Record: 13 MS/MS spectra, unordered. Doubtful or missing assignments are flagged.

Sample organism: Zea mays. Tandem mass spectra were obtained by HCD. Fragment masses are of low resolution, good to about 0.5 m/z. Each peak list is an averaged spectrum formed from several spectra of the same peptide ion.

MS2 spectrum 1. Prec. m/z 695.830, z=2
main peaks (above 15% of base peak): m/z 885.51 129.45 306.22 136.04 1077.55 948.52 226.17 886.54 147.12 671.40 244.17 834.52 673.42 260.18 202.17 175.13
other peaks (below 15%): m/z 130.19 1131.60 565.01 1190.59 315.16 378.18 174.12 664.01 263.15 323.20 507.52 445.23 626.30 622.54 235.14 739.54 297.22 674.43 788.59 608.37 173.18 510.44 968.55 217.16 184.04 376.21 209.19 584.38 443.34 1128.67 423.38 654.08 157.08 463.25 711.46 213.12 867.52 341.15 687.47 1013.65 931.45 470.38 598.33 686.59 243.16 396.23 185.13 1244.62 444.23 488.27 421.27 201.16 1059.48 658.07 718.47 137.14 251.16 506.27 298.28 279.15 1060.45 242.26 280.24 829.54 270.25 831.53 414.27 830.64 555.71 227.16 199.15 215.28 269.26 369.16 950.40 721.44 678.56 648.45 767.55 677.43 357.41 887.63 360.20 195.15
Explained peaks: 147.12 -> y1+; 260.18 -> y2+; 423.38 -> y3+; 510.44 -> y4+; 673.42 -> y5+; 885.51 -> y7+; 443.34 -> y7++; 1013.65 -> y8+; 507.52 -> y8++; 1128.67 -> y9+; 565.01 -> y9++; 622.54 -> y10++; 263.15 -> b2+; 378.18 -> b3+; 506.27 -> b4+; 718.47 -> b6+; 968.55 -> b8+; 1131.60 -> b9+; 1244.62 -> b10+; 130.19 -> y1-NH3+; 242.26 -> y2-H2O+; 243.16 -> y2-NH3+; 867.52 -> y7-H2O+; 360.20 -> b3-H2O+; 488.27 -> b4-H2O+; 950.40 -> b8-H2O+; 235.14 -> a2+; 136.04 -> imm(Y); 674.43 -> y5+ iso1; 886.54 -> y7+ iso1
Suggested sequence: FDDKPDYSYLK
Conf.: almost certain, 99%
Chemical formula: C65H91N13O21
Cleavages seen: 9 of 10

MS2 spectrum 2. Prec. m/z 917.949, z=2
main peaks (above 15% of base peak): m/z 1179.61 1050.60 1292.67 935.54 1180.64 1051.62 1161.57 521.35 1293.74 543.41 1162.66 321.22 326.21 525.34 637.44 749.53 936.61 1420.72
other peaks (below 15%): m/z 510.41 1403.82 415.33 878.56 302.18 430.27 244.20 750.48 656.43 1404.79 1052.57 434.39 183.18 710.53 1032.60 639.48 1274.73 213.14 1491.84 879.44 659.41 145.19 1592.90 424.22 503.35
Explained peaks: 321.22 -> y3+; 434.39 -> y4+; 521.35 -> y5+; 749.53 -> y7+; 878.56 -> y8+; 935.54 -> y9+; 1050.60 -> y10+; 1179.61 -> y11+; 1292.67 -> y12+; 1420.72 -> y13+; 1491.84 -> y14+; 1592.90 -> y15+; 415.33 -> b4+; 543.41 -> b5+; 656.43 -> b6+; 503.35 -> y5-H2O+; 1032.60 -> y10-H2O+; 1161.57 -> y11-H2O+; 1274.73 -> y12-H2O+; 1403.82 -> y13-NH3+; 326.21 -> b3-H2O+; 525.34 -> b5-H2O+; 639.48 -> b6-NH3+; 750.48 -> y7+ iso1; 879.44 -> y8+ iso1; 936.61 -> y9+ iso1; 1051.62 -> y10+ iso1; 1162.66 -> y11-H2O+ iso1; 1180.64 -> y11+ iso1; 1293.74 -> y12+ iso1; 1404.79 -> y13-NH3+ iso1
Suggested sequence: IETAQIEN[Deamidated]GELDSLSSK
Conf.: almost certain, 99%
Chemical formula: C76H127N19O33
Cleavages seen: 12 of 16

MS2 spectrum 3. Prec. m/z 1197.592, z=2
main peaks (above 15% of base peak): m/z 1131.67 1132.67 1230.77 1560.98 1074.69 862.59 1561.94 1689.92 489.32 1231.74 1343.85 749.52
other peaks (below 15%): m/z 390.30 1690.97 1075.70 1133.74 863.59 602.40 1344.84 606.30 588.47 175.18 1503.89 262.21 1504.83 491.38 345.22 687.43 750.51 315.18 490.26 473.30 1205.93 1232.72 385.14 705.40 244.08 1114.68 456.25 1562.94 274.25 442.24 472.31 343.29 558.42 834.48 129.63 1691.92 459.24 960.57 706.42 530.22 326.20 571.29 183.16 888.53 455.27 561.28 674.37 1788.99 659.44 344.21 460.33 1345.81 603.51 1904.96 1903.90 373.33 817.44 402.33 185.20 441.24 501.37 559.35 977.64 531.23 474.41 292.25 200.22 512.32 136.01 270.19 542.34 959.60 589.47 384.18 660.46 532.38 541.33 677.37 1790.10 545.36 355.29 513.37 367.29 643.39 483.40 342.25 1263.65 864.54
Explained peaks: 175.18 -> y1+; 262.21 -> y2+; 390.30 -> y3+; 489.32 -> y4+; 602.40 -> y5+; 749.52 -> y6+; 862.59 -> y7+; 977.64 -> y8+; 1074.69 -> y9+; 1131.67 -> y10+; 1230.77 -> y11+; 1343.85 -> y12+; 1503.89 -> y13+; 1560.98 -> y14+; 1689.92 -> y15+; 1788.99 -> y16+; 292.25 -> b3+; 491.38 -> b5+; 606.30 -> b6+; 705.40 -> b7+; 834.48 -> b8+; 1263.65 -> b12+; 373.33 -> y3-NH3+; 472.31 -> y4-NH3+; 959.60 -> y8-H2O+; 960.57 -> y8-NH3+; 1114.68 -> y10-NH3+; 274.25 -> b3-H2O+; 345.22 -> b4-H2O+; 473.30 -> b5-H2O+; 687.43 -> b7-H2O+; 817.44 -> b8-NH3+; 677.37 -> a7+; 490.26 -> y4+ iso1; 603.51 -> y5+ iso1; 750.51 -> y6+ iso1; 863.59 -> y7+ iso1; 1075.70 -> y9+ iso1; 1132.67 -> y10+ iso1; 1231.74 -> y11+ iso1; 1344.84 -> y12+ iso1; 1561.94 -> y14+ iso1; 1690.97 -> y15+ iso1; 1790.10 -> y16+ iso1
Suggested sequence: FGSAQDVEGC[Carbamidomethyl]LVGPDIFIVQSR
Conf.: almost certain, 99%
Chemical formula: C105H164N28O34S
Cleavages seen: 18 of 21

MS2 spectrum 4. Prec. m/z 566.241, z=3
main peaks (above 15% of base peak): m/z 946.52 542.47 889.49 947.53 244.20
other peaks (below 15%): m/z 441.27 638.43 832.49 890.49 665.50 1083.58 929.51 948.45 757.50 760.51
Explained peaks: 832.49 -> y6+; 889.49 -> y7+; 946.52 -> y8+; 1083.58 -> y9+; 542.47 -> y9++; 665.50 -> y11++; 757.50 -> y5-H2O+; 929.51 -> y8-NH3+; 890.49 -> y7+ iso1; 947.53 -> y8+ iso1
Suggested sequence: FYGMDHGGGYHNWR
Conf.: highly likely, 90%
Chemical formula: C77H97N23O20S
Cleavages seen: 5 of 13

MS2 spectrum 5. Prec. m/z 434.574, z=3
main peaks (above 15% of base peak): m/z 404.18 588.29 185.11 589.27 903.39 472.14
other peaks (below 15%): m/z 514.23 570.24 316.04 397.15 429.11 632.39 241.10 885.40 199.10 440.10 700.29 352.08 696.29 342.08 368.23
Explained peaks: 404.18 -> y3+; 588.29 -> y5+; 903.39 -> y8+; 514.23 -> b5+; 570.24 -> y5-H2O+; 700.29 -> y6-NH3+; 885.40 -> y8-H2O+; 696.29 -> b7-H2O+; 589.27 -> y5+ iso1
Suggested sequence: ITALDAELATQR
Conf.: highly likely, 90%
Chemical formula: C55H96N16O20
Cleavages seen: 4 of 11

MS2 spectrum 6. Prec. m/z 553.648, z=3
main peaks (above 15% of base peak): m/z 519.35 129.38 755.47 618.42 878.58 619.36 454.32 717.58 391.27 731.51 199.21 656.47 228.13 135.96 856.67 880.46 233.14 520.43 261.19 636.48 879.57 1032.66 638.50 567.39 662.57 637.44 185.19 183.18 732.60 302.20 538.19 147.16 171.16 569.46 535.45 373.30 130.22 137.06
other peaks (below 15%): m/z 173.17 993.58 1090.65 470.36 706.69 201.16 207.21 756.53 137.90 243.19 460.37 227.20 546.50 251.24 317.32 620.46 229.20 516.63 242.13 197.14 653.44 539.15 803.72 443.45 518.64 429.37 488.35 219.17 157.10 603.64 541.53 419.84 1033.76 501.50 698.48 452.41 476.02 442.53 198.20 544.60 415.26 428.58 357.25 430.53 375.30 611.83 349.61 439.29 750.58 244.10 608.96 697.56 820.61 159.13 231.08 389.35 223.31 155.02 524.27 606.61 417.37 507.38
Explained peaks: 147.16 -> y1+; 317.32 -> y3+; 454.32 -> y4+; 567.39 -> y5+; 698.48 -> y6+; 755.47 -> y7+; 1090.65 -> y10+; 242.13 -> b2+; 470.36 -> b4+; 569.46 -> b5+; 656.47 -> b6+; 603.64 -> b11++; 756.53 -> y7+ iso1
Suggested sequence: KLEVVSFTGMLHLGK
Conf.: almost certain, 99%
Chemical formula: C76H127N19O20S
Cleavages seen: 10 of 14

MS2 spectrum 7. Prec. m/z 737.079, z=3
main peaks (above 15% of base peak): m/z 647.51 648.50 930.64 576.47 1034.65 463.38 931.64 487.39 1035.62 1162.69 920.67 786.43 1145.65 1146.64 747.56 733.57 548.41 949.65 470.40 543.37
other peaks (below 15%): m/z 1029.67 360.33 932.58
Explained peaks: 487.39 -> y4+; 733.57 -> y6+; 1034.65 -> y9+; 1162.69 -> y10+; 463.38 -> b4+; 576.47 -> b5+; 647.51 -> b6+; 470.40 -> y4-NH3+; 1145.65 -> y10-NH3+; 930.64 -> b9-H2O+; 1029.67 -> b10-H2O+; 548.41 -> a5+; 920.67 -> a9+; 931.64 -> b9-H2O+ iso1; 1035.62 -> y9+ iso1
Suggested sequence: HIIVIAVDSVQDADFVQVIK
Conf.: highly likely, 90%
Chemical formula: C101H165N25O30
Cleavages seen: 7 of 19

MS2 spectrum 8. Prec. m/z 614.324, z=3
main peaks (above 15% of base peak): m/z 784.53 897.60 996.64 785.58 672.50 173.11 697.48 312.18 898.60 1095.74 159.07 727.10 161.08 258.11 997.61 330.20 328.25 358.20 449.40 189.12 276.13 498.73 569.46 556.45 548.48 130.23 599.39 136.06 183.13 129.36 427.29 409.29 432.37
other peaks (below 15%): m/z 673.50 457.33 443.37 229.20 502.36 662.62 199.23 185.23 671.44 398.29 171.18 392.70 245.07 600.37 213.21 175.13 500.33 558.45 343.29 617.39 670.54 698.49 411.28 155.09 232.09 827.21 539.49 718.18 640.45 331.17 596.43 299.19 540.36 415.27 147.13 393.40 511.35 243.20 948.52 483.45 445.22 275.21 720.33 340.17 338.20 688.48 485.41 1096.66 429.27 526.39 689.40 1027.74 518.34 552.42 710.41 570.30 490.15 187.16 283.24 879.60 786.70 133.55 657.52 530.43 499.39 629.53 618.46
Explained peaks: 175.13 -> y1+; 432.37 -> y4+; 569.46 -> y5+; 640.45 -> y6+; 697.48 -> y7+; 784.53 -> y8+; 897.60 -> y9+; 449.40 -> y9++; 996.64 -> y10+; 1095.74 -> y11+; 548.48 -> y11++; 662.62 -> y13++; 727.10 -> y14++; 827.21 -> y16++; 189.12 -> b2+; 276.13 -> b3+; 518.34 -> b5+; 879.60 -> y9-H2O+; 171.18 -> b2-H2O+; 500.33 -> b5-H2O+; 570.30 -> y5+ iso1; 698.49 -> y7+ iso1; 785.58 -> y8+ iso1; 898.60 -> y9+ iso1; 997.61 -> y10+ iso1; 1096.66 -> y11+ iso1
Suggested sequence: GMSLEDLVVLSGAHTVGR
Conf.: almost certain, 99%
Chemical formula: C78H133N23O26S
Cleavages seen: 13 of 17

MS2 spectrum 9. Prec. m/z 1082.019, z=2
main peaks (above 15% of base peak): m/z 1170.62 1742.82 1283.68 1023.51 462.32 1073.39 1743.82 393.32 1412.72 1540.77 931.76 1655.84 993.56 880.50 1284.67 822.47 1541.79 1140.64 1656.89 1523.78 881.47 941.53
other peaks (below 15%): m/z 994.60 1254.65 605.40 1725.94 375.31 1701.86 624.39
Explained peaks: 375.31 -> y3+; 462.32 -> y4+; 822.47 -> y8+; 1023.51 -> y10+; 1170.62 -> y11+; 1283.68 -> y12+; 1412.72 -> y13+; 1540.77 -> y14+; 1655.84 -> y15+; 1742.82 -> y16+; 880.50 -> b8+; 993.56 -> b9+; 1140.64 -> b10+; 1254.65 -> b11+; 1701.86 -> b16+; 1523.78 -> y14-NH3+; 1725.94 -> y16-NH3+; 605.40 -> b6-H2O+; 393.32 -> a4+; 1073.39 -> parent-H2O++; 881.47 -> b8+ iso1; 994.60 -> b9+ iso1; 1284.67 -> y12+ iso1; 1541.79 -> y14+ iso1; 1656.89 -> y15+ iso1; 1743.82 -> y16+ iso1
Suggested sequence: GLLHSDQELFNSGSTDSTVR
Conf.: almost certain, 99%
Chemical formula: C90H143N27O35
Cleavages seen: 11 of 19

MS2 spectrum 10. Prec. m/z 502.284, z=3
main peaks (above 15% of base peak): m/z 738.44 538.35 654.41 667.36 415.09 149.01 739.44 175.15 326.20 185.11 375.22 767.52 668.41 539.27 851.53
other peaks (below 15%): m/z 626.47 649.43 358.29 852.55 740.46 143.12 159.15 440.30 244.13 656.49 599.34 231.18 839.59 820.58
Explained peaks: 175.15 -> y1+; 375.22 -> y3+; 538.35 -> y4+; 667.36 -> y5+; 738.44 -> y6+; 851.53 -> y7+; 654.41 -> b6+; 767.52 -> b7+; 358.29 -> y3-NH3+; 649.43 -> y5-H2O+; 820.58 -> b8-H2O+; 626.47 -> a6+; 539.27 -> y4+ iso1; 668.41 -> y5+ iso1; 739.44 -> y6+ iso1; 852.55 -> y7+ iso1
Suggested sequence: KVTPEVIAEYTVR
Conf.: more likely than not, 70%
Other candidates: KVTPEVIAQ[Deamidated]YTVR, less likely, 20%

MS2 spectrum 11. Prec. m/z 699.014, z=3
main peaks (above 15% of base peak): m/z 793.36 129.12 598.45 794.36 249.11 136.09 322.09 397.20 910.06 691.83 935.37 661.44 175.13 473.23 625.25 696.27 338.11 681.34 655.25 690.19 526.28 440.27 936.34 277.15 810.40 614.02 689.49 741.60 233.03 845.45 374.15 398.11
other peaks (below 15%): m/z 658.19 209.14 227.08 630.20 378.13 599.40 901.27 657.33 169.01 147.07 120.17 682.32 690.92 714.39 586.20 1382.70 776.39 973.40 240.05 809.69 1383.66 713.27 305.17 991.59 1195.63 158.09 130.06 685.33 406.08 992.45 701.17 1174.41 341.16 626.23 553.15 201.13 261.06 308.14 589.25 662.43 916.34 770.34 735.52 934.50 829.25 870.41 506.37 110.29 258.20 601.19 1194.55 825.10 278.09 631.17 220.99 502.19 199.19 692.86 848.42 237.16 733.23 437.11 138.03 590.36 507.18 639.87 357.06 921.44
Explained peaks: 175.13 -> y1+; 338.11 -> y2+; 526.28 -> y4+; 625.25 -> y5+; 696.27 -> y6+; 793.36 -> y7+; 397.20 -> y7++; 921.44 -> y8+; 1194.55 -> y11+; 1382.70 -> y13+; 741.60 -> y14++; 845.45 -> y16++; 910.06 -> y17++; 991.59 -> y18++; 277.15 -> b2+; 406.08 -> b3+; 713.27 -> b6+; 357.06 -> b6++; 770.34 -> b7+; 901.27 -> b8+; 1174.41 -> b11+; 870.41 -> b17-H2O++; 249.11 -> a2+; 378.13 -> a3+; 586.20 -> a5+; 685.33 -> a6+; 776.39 -> b15-H2O++ or y7-NH3+; 136.09 -> imm(Y); 626.23 -> y5+ iso1; 794.36 -> y7+ iso1; 1383.66 -> y13+ iso1
Suggested sequence: IYEAHVGMSGEKPAVSTYR
Conf.: almost certain, 99%
Chemical formula: C92H143N25O29S
Cleavages seen: 14 of 18

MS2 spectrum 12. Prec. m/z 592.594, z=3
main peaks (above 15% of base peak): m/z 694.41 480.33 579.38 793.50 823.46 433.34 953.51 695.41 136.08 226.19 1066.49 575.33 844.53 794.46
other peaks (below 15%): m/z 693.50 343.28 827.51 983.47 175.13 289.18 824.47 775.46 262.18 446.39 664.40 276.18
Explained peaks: 433.34 -> y5+; 793.50 -> y8+; 953.51 -> y9+; 480.33 -> b5+; 579.38 -> b6+; 694.41 -> b7+; 823.46 -> b8+; 983.47 -> b9+; 575.33 -> y6-H2O+; 775.46 -> y8-H2O+; 1066.49 -> b10-H2O+; 695.41 -> b7+ iso1; 794.46 -> y8+ iso1; 824.47 -> b8+ iso1
Suggested sequence: HVAGDVDEC[Carbamidomethyl]TVC[Carbamidomethyl]AGTGK
Conf.: highly likely, 90%
Chemical formula: C70H114N22O28S2
Cleavages seen: 6 of 16

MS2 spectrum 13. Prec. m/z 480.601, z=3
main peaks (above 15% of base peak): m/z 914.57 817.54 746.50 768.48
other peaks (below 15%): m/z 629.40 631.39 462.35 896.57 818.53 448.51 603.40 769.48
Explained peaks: 746.50 -> y6+; 817.54 -> y7+; 914.57 -> y8+; 629.40 -> y5-H2O+; 896.57 -> y8-H2O+; 818.53 -> y7+ iso1
Suggested sequence: ITPTLPAVEAYHK
Conf.: highly likely, 90%
Chemical formula: C67H106N16O19
Cleavages seen: 3 of 12